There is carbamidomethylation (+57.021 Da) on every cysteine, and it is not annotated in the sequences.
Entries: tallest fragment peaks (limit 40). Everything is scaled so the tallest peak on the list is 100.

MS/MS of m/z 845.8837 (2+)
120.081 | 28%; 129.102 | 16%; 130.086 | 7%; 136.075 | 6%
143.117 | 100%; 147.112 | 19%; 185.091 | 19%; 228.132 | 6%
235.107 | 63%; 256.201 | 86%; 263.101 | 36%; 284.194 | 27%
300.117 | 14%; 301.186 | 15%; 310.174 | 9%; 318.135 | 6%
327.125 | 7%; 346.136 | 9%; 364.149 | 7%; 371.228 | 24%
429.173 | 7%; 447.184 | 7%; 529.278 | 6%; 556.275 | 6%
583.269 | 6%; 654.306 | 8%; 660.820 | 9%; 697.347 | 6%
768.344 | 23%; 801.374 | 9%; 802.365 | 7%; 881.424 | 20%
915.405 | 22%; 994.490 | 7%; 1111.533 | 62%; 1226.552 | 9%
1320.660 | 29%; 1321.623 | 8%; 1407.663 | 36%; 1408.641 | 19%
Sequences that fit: {"DFTTDPVNFAASDYK": "99%"}
Calculated mass: 1689.7522 Da | Precursor mass error: +0.4 ppm | Matched intensity: 39% | Bond coverage: 9 of 14 | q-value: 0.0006 | Taxon: Dictyostelium discoideum
Fragment annotation:
ion	m/z
y1	147.112
y2	310.174
y5	583.269
y6	654.306
y7	801.374
y10	1111.533
y10^2+	556.275
y11	1226.552
b2	263.101
b3	364.149
y1-H2O	129.102
y1-NH3	130.086
b3-H2O	346.136
b4-H2O	447.184
a2	235.107
int. PVNFA	529.278
immonium F	120.081
immonium Y	136.075

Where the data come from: Species listed for the study: Dictyostelium discoideum and Salmonella enterica subsp. enterica serovar Typhimurium str. 14028S. Recorded for this sample: fraction: gel slice 4. enzyme=trypsin. Acquired on Q Exactive with HCD.